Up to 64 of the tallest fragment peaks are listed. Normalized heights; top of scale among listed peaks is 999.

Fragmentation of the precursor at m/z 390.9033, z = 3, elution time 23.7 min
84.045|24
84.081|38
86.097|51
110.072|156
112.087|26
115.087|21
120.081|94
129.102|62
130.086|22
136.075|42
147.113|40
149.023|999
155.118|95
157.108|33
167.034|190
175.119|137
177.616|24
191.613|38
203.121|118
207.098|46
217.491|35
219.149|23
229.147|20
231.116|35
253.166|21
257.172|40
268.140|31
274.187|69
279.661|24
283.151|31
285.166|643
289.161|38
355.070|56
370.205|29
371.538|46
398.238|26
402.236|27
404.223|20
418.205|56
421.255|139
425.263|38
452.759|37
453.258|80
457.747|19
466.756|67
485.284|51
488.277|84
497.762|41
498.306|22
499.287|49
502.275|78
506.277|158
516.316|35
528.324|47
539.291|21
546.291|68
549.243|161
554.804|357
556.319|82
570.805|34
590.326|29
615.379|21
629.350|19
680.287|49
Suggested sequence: IRSQAVQQLK
ID confidence: probable
Calculated mass: 1169.6881 Da; Error: +0.0 ppm; Backbone bonds with an ion: 4 of 9; Protein: Lysine--tRNA ligase (Kars1, Q99MN1); Position in protein: 77-86; Protein's organism: Mus musculus; Observed mass: 1169.688 Da
Marked peaks: b5 (556.319), y1-18 (129.102), imm L/I (86.097), b4 (485.284), y4-17 (499.287), a5 (528.324), y1 (147.113), imm K-17 (84.081), y4 (516.316), imm R-17 (112.087), imm Q-17 (84.045), y1-17 (130.086), y4-18 (498.306), y5 (615.379), b2-17 (253.166), b5-17 (539.291)

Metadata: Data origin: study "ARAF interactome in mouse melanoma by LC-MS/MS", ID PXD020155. The biological material was derived from Mus musculus. Recorded for this sample: strain: NRAS-mutated mouse melanoma cells; material: cultured melanoma cells; medium: HAM F-12 with 10% fetal bovine serum; extract: anti-ARAF immunoprecipitation, on-bead tryptic digest. Proteins were cut into peptides with trypsin. Data were collected with HCD fragmentation on Q Exactive HF-X.